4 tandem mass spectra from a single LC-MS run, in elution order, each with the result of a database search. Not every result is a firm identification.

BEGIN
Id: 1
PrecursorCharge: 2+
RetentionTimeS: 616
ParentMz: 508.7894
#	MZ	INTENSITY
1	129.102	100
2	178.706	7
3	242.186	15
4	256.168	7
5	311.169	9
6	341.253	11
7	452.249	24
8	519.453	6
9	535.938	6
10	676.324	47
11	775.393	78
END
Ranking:
1. LKVADNTGAK, probability 0.85
2. something unlisted, probability 0.15
Ion assignments: y(1)-H2O 129.102; b(2) 242.186; b(3) 341.253; y(9)++ 452.249; y(7) 676.324; y(8) 775.393

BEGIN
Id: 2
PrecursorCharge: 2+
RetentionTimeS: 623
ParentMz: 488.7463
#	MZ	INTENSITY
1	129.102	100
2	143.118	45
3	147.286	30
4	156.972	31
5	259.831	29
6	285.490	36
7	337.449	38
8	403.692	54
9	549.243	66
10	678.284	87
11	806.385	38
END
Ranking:
1. GLKEAC[+71.0371]ER, probability 0.35
2. something unlisted, probability 0.65
Ion assignments: a(2) 143.118; y(6)++ 403.692; y(4) 549.243; y(5) 678.284; y(6) 806.385

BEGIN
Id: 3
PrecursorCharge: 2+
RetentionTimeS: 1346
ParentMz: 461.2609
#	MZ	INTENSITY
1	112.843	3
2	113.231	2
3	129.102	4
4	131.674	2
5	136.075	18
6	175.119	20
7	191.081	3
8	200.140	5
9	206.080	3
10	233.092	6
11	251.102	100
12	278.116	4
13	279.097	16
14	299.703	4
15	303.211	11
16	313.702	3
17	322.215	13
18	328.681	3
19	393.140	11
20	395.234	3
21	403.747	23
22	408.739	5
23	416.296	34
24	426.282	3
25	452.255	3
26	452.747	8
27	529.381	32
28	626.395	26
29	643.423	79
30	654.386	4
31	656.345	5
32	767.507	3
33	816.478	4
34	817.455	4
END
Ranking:
1. DYNLLKR, probability 0.99
Ion assignments: imm(Y) 136.075; y(1) 175.119; a(2) 251.102; b(2) 279.097; y(2) 303.211; y(5)-NH3++ 313.702; y(5)++ 322.215; b(3) 393.140; y(6)-NH3++ 395.234; y(6)++ 403.747; y(3) 416.296; p-H2O++ 452.255; p-NH3++ 452.747; y(4) 529.381; y(5)-NH3 626.395; y(5) 643.423

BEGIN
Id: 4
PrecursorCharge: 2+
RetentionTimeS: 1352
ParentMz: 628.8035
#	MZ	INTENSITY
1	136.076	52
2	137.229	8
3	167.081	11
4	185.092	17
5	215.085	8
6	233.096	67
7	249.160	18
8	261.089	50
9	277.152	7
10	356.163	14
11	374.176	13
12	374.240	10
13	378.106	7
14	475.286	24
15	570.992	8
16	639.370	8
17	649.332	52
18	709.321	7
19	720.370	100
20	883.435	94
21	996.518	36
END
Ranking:
1. EMLYAC[+71.0371]TNIK, probability 0.90
Ion assignments: imm(Y) 136.076; a(2) 233.096; internal-LY-CO 249.160; b(2) 261.089; internal-LY 277.152; b(3)-H2O 356.163; b(3) 374.176; y(3) 374.240; y(4) 475.286; y(5) 649.332; y(6) 720.370; y(7) 883.435; y(8) 996.518

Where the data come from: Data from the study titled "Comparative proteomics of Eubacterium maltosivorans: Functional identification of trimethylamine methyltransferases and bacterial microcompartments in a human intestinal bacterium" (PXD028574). This one is from Eubacterium maltosivorans. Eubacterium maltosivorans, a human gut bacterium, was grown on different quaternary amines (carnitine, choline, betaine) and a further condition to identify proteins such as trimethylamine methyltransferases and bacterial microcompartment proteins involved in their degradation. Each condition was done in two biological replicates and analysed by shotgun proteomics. Experimental condition: material: cells; medium: basal medium with 2.5 g/L peptone and 2.5 g/L yeast extract; treatment: choline; dose: 20 mM; time: late exponential phase. Digested with trypsin. The peptide ions were fragmented by HCD; the mass spectrometer was Orbitrap Exploris 480.